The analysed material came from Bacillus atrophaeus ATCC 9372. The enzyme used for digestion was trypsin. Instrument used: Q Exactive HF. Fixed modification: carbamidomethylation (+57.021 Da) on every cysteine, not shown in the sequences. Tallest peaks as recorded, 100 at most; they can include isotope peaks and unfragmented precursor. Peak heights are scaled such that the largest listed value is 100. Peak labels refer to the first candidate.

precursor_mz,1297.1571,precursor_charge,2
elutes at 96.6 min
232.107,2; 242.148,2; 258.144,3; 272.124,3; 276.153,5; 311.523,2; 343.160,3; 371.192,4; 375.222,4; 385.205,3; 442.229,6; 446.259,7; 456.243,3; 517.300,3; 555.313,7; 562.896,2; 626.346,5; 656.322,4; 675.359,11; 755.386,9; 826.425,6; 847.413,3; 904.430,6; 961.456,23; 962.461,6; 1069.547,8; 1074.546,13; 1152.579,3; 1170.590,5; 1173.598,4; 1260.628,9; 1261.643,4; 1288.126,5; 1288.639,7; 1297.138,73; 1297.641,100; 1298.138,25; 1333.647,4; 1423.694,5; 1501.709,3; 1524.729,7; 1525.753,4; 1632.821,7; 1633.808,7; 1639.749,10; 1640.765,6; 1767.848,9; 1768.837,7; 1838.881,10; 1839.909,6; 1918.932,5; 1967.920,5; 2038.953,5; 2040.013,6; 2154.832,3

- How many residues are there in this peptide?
  Peptide length = 27 residues.

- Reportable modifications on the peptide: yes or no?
  No, there is none to report.

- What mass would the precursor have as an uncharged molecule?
  A neutral mass of 2592.300 Da follows from (m/z − 1.00728) × 2.

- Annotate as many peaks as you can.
  1297.641 is p^2 M+1, 1297.138 is p^2, 1298.138 is p^2 M+2, 961.456 is y11, 1074.546 is y12, 675.359 is y7, 1838.881 is y19, 1639.749 is y17, 1767.848 is y18, 755.386 is b8, 1260.628 is y14, 1069.547 is b11, 555.313 is b6, 1632.821 is b16, 446.259 is y4, 1288.639 is p-H2O^2 M+1, 1768.837 is y18 M+1, 1524.729 is y16, 904.430 is y10, 1640.765 is y17 M+1, 826.425 is b9, 962.461 is y11 M+1, 442.229 is b5, 626.346 is b7, 2038.953 is y21, 1288.126 is p-H2O^2, 1918.932 is b20, 1423.694 is y15, 1967.920 is y20, 276.153 is y2, 1170.590 is b12, 371.192 is b4, 1333.647 is b13, 375.222 is y3, 1173.598 is y13, 517.300 is y5, 847.413 is y9, 272.124 is int(AEA), 258.144 is y2-H2O, 385.205 is int(AEAL), 1152.579 is b12-H2O, 242.148 is b3

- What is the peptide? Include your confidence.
  * AVAEALAEAKDTYSVIGGGDSAAAVEK - 0.99

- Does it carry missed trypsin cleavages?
  Missed sites: 1, after K10.